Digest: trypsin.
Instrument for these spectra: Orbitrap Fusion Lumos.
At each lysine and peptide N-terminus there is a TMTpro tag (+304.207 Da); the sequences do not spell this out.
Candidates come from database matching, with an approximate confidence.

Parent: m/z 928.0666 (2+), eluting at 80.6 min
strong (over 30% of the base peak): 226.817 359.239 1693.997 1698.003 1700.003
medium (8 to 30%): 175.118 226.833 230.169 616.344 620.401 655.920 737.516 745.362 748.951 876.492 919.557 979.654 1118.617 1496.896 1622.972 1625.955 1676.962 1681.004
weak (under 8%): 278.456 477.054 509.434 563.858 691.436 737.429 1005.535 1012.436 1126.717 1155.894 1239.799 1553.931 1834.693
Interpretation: KLEFLAADALR, 99%
Calculated mass: 1854.1224 Da
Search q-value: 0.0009
Residues whose order the peaks leave open: A9-L10
Peak identities: 175.118 -> y1; 359.239 -> y3; 616.344 -> y6; 620.401 -> b5 2+; 655.920 -> b6 2+; 691.436 -> b7 2+; 737.516 -> b1; 748.951 -> b8 2+; 876.492 -> y8; 919.557 -> p-NH3 2+; 1005.535 -> y9; 1118.617 -> y10; 1126.717 -> b4; 1239.799 -> b5; 1496.896 -> b8; 1681.004 -> b10